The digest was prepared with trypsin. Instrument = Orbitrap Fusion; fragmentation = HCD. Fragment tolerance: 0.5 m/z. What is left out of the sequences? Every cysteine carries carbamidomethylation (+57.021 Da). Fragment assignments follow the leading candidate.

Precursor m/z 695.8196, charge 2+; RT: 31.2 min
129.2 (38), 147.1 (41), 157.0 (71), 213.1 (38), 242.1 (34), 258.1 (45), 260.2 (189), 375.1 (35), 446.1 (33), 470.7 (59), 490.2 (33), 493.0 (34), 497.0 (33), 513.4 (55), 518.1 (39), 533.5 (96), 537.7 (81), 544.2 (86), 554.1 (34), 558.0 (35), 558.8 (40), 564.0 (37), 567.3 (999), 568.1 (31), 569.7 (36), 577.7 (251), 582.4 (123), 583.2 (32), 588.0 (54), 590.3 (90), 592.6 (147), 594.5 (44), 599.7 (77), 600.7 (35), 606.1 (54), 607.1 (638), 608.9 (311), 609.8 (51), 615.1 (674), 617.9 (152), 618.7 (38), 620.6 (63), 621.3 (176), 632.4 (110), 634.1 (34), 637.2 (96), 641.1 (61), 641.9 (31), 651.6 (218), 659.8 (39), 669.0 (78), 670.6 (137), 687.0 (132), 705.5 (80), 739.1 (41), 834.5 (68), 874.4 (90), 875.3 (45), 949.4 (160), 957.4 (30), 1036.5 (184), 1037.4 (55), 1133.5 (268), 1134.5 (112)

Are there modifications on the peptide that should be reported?
The answer is no.

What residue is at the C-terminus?
K, that is, lysine.

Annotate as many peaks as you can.
y1 at 147.1, y2 at 260.2, y3 at 375.1, y5 at 533.5, y6 at 590.3, y7 at 705.5, y8 at 834.5, y9 at 949.4, y10 at 1036.5, y11 at 1133.5, y11^2 at 567.3, y12^2 at 617.9, b2 at 157.0, b3 at 258.1, y12-18^2 at 608.9, prec-18^2 at 687.0, y10 isotope at 1037.4, y11 isotope at 1134.5

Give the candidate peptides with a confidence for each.
  VGTPSDEDGSADLK | almost certain, 99%

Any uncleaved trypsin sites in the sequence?
Zero missed sites.

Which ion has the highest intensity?
The ion at m/z 567.3 is y11^2, corresponding to the last 11 residues (PSDEDGSADLK), charge 2+.

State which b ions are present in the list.
b2 and b3.